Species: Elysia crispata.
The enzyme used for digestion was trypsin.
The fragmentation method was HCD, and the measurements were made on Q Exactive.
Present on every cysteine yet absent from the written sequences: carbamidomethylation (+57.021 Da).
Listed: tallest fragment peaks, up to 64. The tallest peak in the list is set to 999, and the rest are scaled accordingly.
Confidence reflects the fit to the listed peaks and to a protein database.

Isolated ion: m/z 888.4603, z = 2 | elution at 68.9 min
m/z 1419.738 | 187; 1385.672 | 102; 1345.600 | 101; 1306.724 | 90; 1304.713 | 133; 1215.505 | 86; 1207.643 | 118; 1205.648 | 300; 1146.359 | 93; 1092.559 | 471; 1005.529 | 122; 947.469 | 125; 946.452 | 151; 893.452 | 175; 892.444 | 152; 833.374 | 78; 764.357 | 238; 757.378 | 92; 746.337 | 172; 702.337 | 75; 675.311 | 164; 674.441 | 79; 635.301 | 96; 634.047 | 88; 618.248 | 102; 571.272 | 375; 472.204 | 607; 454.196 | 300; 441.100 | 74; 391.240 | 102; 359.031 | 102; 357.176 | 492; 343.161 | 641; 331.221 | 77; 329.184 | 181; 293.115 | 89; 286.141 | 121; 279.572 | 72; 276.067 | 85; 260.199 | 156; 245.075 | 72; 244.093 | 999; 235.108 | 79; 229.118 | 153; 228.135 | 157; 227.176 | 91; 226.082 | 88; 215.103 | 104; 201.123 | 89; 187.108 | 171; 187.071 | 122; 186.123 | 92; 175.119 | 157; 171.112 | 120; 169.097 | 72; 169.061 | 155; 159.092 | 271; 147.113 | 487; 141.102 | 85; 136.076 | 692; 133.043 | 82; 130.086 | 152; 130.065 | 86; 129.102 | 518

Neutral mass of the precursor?
1774.906 Da, from (m/z − 1.00728) × 2.

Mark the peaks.
  244.093 b3
  343.161 internal-GGLD
  472.204 b5
  129.102 y1-18
  357.176 b4
  147.113 y1
  1092.559 y9
  571.272 b6
  1205.648 y10
  454.196 b5-18
  1419.738 y12
  329.184 a4
  746.337 y6-18
  187.108 internal-DV-28
  228.135 internal-GGL
  260.199 y2
  169.061 b2-18
  229.118 internal-LD
  130.086 y1-17
  892.444 y7
  1304.713 y11
  1005.529 y8
  187.071 b2
  286.141 internal-GLD
  171.112 internal-GL
  215.103 internal-DV
  391.240 y3
  1385.672 b13
  635.301 y5
  201.123 internal-LS
  226.082 b3-18
  245.075 internal-ED

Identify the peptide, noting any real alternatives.
[Acetyl]-SGGLDVLSLKEEDMLK
Assignment confidence: 0.99

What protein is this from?
Small ribosomal subunit protein uS2 (RRG08_027334, A0AAE0ZNC1), residues 2 to 17.

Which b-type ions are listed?
b2, b3, b4, b5, b6 and b13.

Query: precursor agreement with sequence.
Error +2.1 ppm vs. calculated m/z 888.4584.